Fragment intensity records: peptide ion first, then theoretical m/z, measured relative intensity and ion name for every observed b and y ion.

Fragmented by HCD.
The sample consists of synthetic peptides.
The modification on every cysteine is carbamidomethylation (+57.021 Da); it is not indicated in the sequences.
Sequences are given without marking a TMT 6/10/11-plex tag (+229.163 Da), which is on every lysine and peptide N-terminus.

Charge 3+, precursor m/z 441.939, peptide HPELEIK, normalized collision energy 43
• (184.118,60) b1(2+)
• (232.645,40) b2(2+)
• (297.166,190) b3(2+)
• (353.708,20) b4(2+)
• (367.229,999) b1
• (376.276,500) y1
• (464.282,20) b2
• (489.360,220) y2
• (593.324,110) b3
• (618.402,90) y3
• (706.409,10) b4
• (731.486,40) y4

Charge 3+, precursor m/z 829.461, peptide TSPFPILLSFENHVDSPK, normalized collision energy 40
• (331.218,200) b1
• (376.276,430) y1
• (418.250,360) b2
• (456.261,140) y6(2+)
• (473.328,879) y2
• (513.282,50) y7(2+)
• (515.303,20) b3
• (560.361,969) y3
• (577.804,20) y8(2+)
• (651.338,20) y9(2+)
• (662.371,999) b4
• (675.387,789) y4
• (694.854,40) y10(2+)
• (759.424,50) b5
• (774.456,420) y5
• (856.964,40) b13(2+)
• (872.508,649) b6
• (911.515,150) y6
• (913.006,20) y14(2+)
• (964.012,30) b15(2+)
• (985.592,340) b7
• (1025.558,80) y7
• (1098.676,140) b8
• (1154.600,40) y8
• (1185.708,90) b9
• (1301.669,20) y9
• (1332.776,30) b10
• (1388.701,60) y10
• (1461.819,50) b11
• (1501.785,20) y11
• (1575.862,70) b12

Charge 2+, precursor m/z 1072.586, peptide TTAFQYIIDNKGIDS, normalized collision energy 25
• (331.218,80) b1
• (432.266,50) b2
• (503.303,110) b3
• (650.371,110) b4
• (748.440,40) y5
• (778.430,120) b5
• (862.483,380) y6
• (877.498,200) b11(2+)
• (906.009,70) b12(2+)
• (941.493,80) b6
• (962.551,260) b13(2+)
• (977.510,110) y7
• (1020.064,999) b14(2+)
• (1054.577,140) b7
• (1090.594,110) y8
• (1167.661,90) b8
• (1203.678,40) y9
• (1282.688,180) b9
• (1366.742,50) y10

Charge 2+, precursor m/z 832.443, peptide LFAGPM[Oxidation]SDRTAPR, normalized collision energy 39
• (175.119,180) y1
• (272.172,210) y2
• (343.209,210) y3
• (343.254,999) b1
• (358.196,10) y6(2+)
• (444.257,330) y4
• (490.323,689) b2
• (561.360,460) b3
• (600.358,539) y5
• (618.381,380) b4
• (715.385,70) y6
• (802.417,60) y7
• (1064.528,30) b8

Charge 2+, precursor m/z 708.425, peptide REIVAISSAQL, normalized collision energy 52
• (132.102,432) y1
• (260.160,30) y2
• (331.198,15) y3
• (386.271,701) b1
• (399.755,999) b5(2+)
• (456.297,224) b6(2+)
• (499.813,89) b7(2+)
• (515.314,492) b2
• (543.329,30) b8(2+)
• (628.398,492) b3
• (727.466,731) b4
• (798.503,760) b5
• (911.588,75) b6
• (998.620,30) b7